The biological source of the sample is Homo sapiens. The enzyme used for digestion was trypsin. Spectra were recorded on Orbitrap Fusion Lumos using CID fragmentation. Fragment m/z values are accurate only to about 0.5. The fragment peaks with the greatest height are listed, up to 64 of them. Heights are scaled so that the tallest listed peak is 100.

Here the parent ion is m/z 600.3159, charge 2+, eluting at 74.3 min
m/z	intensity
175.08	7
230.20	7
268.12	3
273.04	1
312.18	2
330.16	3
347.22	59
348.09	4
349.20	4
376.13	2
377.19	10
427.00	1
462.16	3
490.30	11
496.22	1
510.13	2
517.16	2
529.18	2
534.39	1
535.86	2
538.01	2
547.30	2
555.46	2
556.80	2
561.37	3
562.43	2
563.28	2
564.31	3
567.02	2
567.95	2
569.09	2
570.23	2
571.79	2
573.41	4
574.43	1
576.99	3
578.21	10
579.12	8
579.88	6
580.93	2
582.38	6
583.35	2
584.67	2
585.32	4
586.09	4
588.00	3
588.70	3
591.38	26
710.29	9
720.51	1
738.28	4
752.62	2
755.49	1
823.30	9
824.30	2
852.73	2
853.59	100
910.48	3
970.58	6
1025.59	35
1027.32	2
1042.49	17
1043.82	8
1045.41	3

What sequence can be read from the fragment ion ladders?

The 2+ precursor at m/z 600.3159 corresponds to a neutral mass of 1198.617 Da.

y fragments, read from the C-terminus, starting with one water and one proton (19.018):
y1 175.08: +156.06 = R
y3 347.22: +172.14 = a gap (could be A + T, or D + G, in either order)
y(n) 710.29: +363.07 = an unresolved gap
y(n) 823.30: +113.01 = L/I
Step from the final y ion to the whole peptide (MH+): 376.32 = F with the terminal +229.16

b ladder, starting at 1.007 for a proton, read from the N-terminus:
b1 377.19: +376.18 = F with the terminal +229.16
b2 490.30: +113.11 = L/I
b4 738.28: +247.98 = a gap (could be F + T, or M(+15.99) + T, in either order)
b5 853.59: +115.31 = D
b6 910.48: +56.89 = G
b7 1025.59: +115.11 = D
Step from the final b ion to the whole peptide (MH+ - H2O): 156.02 = R

So far the sequence reads [TMT6plex]-FL<247.98>DGDR, with masses in place of the unread parts. L is written for L/I.

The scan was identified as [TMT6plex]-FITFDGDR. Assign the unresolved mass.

- TF: calculated 248.116, observed 247.98
Calculated mass 1198.619 Da; observed 1198.617 Da.

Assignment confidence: 0.99
Fragment matches: 175.08: y1; 330.16: y3-17; 347.22: y3; 377.19: b1; 490.30: b2; 573.41: b3-18; 574.43: b3-18 M+1; 710.29: y6; 738.28: b4; 823.30: y7; 824.30: y7 M+1; 853.59: b5; 910.48: b6; 1025.59: b7